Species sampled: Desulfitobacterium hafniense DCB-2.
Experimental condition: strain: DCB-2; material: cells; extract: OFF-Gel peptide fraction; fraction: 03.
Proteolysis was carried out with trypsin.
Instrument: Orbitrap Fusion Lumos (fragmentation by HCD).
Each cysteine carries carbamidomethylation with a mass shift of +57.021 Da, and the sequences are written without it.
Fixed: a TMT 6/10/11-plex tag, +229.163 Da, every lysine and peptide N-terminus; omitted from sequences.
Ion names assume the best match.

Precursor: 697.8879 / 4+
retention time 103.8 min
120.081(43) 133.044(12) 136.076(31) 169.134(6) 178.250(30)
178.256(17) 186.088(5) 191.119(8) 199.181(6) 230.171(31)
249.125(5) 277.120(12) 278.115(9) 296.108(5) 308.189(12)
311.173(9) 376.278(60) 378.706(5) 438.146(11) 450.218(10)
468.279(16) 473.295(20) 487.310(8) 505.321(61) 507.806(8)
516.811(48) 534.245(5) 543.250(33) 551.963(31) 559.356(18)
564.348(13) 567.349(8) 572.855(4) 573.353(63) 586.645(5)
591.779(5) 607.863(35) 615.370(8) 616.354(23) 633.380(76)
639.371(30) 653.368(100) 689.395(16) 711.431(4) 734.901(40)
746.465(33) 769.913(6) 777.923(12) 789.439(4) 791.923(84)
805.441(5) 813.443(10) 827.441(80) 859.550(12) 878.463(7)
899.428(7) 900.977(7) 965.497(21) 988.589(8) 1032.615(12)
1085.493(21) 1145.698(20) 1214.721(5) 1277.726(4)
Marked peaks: {"F immonium": 120.081, "C(cam) immonium": 133.044, "Y immonium": 136.076, "internal NA": 186.088, "intact tag": 230.171, "internal FE-CO": 249.125, "internal FE": 277.120, "internal YN": 278.115, "y_3-H2O++": 308.189, "y_1": 376.278, "internal CYN": 438.146, "b_5++": 473.295, "y_2-H2O": 487.310, "y_2": 505.321, "b_6-H2O++": 507.806, "b_6++": 516.811, "b_7-H2O++": 564.348, "b_7++": 573.353, "y_3-H2O": 615.370, "y_3-NH3": 616.354, "y_3": 633.380, "b_8++": 653.368, "b_9++": 734.901, "y_4": 746.465, "b_10++": 791.923, "b_11++": 827.441, "y_5": 859.550, "b_12++": 900.977, "b_13++": 965.497, "y_6": 988.589, "b_6": 1032.615, "b_7": 1145.698}
Candidate: KGTAESICYNAFELIQEK (99%)
Modifications: only the fixed ones; Theoretical neutral mass: 2787.5086 Da; Mass error: +5.0 ppm; Backbone bonds with an ion: 13 of 17; Protein match: Small ribosomal subunit protein uS7 (rpsG, B8G1W2); Location: 36-53; Taxon: Desulfitobacterium hafniense; Precursor neutral mass: 2787.522 Da